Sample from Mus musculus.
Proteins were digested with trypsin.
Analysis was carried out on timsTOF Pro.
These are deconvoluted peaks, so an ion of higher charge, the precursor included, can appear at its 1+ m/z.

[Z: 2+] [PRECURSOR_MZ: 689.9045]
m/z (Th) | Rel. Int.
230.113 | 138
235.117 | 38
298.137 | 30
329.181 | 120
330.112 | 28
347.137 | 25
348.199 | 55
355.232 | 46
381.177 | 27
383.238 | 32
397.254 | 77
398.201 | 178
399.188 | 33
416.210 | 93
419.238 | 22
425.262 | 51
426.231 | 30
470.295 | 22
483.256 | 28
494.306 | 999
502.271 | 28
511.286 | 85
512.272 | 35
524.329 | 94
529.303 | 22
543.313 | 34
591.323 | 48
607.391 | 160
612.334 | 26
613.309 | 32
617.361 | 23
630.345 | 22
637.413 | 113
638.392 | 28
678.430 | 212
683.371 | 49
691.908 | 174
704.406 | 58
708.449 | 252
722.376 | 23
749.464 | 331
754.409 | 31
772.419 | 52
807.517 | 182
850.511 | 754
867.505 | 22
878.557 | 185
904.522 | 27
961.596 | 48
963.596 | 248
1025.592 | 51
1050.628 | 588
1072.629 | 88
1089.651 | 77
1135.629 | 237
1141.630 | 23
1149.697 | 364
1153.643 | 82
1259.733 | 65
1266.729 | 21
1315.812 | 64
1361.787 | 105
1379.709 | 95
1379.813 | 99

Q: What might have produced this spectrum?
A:
1. TQVSITAAIPHLK 0.99

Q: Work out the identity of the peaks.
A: {"397.254": "y3", "494.306": "y4", "607.391": "y5", "678.430": "y6", "749.464": "y7", "850.511": "y8", "963.596": "y9", "1050.628": "y10", "1149.697": "y11", "230.113": "b2", "329.181": "b3", "416.210": "b4", "630.345": "b6", "772.419": "b8", "1259.733": "y12-H2O", "398.201": "b4-H2O", "399.188": "b4-NH3", "511.286": "b5-H2O", "512.272": "b5-NH3", "612.334": "b6-H2O", "683.371": "b7-H2O", "754.409": "b8-H2O", "235.117": "internal-PH", "348.199": "internal-IPH", "419.238": "internal-AIPH"}